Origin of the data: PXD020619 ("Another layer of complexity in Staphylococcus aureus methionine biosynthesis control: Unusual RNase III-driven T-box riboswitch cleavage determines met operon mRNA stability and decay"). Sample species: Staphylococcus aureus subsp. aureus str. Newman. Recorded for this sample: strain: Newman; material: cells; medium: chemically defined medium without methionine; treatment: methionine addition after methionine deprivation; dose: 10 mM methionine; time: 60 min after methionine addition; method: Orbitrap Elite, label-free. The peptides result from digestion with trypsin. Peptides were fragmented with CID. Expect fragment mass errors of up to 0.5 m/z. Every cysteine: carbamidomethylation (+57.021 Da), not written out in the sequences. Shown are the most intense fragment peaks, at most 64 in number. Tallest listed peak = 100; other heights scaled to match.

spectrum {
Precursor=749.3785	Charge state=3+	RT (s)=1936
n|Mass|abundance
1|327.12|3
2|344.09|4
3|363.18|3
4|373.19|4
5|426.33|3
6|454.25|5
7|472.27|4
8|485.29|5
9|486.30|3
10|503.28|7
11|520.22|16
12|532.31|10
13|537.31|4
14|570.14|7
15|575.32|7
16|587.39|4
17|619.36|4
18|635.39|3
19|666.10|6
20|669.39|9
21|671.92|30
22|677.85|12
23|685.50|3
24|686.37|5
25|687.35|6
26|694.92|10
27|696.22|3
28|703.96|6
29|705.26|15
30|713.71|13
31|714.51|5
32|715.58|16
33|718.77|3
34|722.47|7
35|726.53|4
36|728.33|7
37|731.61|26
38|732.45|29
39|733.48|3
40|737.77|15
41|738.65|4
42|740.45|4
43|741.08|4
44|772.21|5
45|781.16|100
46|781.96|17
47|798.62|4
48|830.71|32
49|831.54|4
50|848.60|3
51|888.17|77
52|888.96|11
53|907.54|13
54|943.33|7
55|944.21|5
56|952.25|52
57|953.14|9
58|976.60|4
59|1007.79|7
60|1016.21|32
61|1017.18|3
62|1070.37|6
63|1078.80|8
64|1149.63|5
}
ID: TNQQDVATNQAVQTSKPM(ox)IR
Posterior probability: 0.90
Monoisotopic mass: 2245.1121 Da | Error: +0.7 ppm | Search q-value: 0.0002 | Protein: FtsK/SpoIIIE (DNA translocase stage III) family protein (NWMN_1634, A0A0H3K908) | Taxon: Staphylococcus aureus | Residues the ladder does not order: T1-N2, A7-T8, N9-V12, T14-K16, P17-R20
Matched peaks: y4 532.31 | y7 848.60 | y8 976.60 | y12^2 694.92 | y14^2 781.16 | y15^2 830.71 | y16^2 888.17 | y17^2 952.25 | y18^2 1016.21 | y18^3 677.85 | b3 344.09 | b4 472.27 | b5 587.39 | b6 686.37 | b3-NH3 327.12 | b4-H2O 454.25 | b6-NH3 669.39